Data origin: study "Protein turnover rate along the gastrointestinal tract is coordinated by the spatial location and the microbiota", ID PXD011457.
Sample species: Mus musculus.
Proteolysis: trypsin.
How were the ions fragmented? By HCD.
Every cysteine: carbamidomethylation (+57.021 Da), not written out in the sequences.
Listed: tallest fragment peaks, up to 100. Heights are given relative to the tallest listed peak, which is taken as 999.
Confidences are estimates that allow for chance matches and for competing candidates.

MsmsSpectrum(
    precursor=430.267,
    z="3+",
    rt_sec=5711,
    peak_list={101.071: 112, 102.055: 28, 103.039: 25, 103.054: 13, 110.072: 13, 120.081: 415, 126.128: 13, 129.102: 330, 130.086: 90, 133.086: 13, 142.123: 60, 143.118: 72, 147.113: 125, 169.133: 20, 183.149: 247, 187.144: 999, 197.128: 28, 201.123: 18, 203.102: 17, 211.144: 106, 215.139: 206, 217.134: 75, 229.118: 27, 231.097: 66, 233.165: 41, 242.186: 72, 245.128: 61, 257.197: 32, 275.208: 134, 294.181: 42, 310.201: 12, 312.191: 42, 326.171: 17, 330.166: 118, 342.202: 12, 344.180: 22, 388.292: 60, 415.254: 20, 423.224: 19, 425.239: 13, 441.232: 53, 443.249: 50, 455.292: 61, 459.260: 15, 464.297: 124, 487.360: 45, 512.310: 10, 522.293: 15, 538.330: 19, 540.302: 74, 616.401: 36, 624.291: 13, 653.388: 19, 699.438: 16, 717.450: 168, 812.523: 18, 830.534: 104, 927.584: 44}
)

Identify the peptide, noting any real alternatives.
  TLFPLTEVIKK [99%]

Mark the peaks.
- 102.055: immonium E
- 120.081: immonium F
- 129.102: y1-H2O
- 130.086: y1-NH3
- 147.113: y1
- 183.149: internal PL-CO
- 187.144: a2
- 197.128: b2-H2O
- 201.123: internal EV-CO
- 203.102: internal TE-CO
- 211.144: internal PL
- 215.139: b2
- 217.134: internal FP-CO
- 229.118: internal EV
- 231.097: internal TE
- 242.186: internal IK
- 245.128: internal FP
- 257.197: y2-H2O
- 275.208: y2
- 294.181: internal PLT-H2O
- 312.191: internal PLT
- 326.171: internal LTE-H2O
- 330.166: internal TEV
- 342.202: internal EVI
- 344.180: internal LTE
- 388.292: y3
- 441.232: internal PLTE
- 443.249: internal LTEV
- 455.292: y8-H2O++
- 459.260: b4
- 464.297: y8++
- 487.360: y4
- 540.302: internal PLTEV
- 616.401: y5
- 653.388: internal PLTEVI
- 699.438: y6-H2O
- 717.450: y6
- 812.523: y7-H2O
- 830.534: y7
- 927.584: y8

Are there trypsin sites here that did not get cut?
The chain stayed uncut after K10, which makes 1.